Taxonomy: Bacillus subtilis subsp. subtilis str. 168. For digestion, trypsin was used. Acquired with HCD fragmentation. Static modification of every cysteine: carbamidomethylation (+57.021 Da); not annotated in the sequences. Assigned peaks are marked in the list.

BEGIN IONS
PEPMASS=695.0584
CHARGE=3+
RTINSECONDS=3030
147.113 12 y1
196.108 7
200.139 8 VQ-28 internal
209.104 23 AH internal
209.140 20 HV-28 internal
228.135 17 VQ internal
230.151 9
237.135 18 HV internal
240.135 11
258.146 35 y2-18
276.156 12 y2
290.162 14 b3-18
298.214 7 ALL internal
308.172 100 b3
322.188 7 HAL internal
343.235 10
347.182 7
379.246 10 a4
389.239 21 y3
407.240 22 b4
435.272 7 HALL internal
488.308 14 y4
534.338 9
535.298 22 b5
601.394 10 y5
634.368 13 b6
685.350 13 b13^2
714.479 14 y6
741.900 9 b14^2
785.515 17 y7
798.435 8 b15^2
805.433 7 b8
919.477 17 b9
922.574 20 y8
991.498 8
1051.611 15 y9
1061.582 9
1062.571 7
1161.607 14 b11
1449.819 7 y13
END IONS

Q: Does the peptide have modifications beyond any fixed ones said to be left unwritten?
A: Yes. Mods: formylation on T18.

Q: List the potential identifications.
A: VAHVQVGNNLEHALLVLT(fo)K
Match confidence: very likely, 90%

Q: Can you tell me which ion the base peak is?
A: Ion b3 is the peak at m/z 308.172: the first 3 residues (VAH), charge 1+.